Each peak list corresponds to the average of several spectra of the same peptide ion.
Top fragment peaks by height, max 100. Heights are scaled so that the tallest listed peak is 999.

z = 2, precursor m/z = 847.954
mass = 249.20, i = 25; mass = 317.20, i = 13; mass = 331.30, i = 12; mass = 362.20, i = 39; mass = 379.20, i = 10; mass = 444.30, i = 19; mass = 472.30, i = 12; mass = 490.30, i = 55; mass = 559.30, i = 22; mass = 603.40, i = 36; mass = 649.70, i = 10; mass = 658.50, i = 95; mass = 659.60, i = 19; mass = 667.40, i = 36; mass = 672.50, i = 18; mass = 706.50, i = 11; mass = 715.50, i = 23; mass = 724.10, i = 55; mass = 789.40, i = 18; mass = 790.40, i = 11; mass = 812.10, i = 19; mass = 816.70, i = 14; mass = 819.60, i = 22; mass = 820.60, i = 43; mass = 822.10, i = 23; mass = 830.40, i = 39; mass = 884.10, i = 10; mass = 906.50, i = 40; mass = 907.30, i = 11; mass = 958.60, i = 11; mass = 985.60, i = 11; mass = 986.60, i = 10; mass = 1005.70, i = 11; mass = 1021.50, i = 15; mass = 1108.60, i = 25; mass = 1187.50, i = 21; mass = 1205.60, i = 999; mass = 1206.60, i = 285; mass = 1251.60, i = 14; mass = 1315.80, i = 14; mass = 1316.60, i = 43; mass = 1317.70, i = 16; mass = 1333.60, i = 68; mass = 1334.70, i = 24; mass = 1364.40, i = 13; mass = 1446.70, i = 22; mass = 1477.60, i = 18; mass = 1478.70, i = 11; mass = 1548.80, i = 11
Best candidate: TFIQPSDSFLDLLAK
Chance of being right: 0.99
Chemical formula: C79H123N17O24
Calculated monoisotopic mass: 1693.8927 Da
Explained intensity: 81%
Cleavages seen: 7 of 14
Protein: L-2-aminoadipate reductase (lys1, P40976)
Residues the ladder does not order: T1-F2, P5-D7, F9-D11, L12-A14
Matched peaks:
mz,ion
1205.60,y11
1206.60,y11 iso1
658.50,y12-H2O 2+
1333.60,y12
490.30,b4
724.10,y13 2+
1316.60,y12-NH3
906.50,y8
362.20,b3
667.40,y12 2+
603.40,y11 2+
249.20,b2
1334.70,y12 iso1
819.60,y7
1446.70,y13
1187.50,y11-H2O
444.30,y4
789.40,b7
1317.70,y12-NH3 iso1
1251.60,b11
1548.80,b14
790.40,b7 iso1

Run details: Taxonomy: Schizosaccharomyces pombe. For these spectra the fragmentation method was CID. Fragment m/z values are accurate only to about 0.5.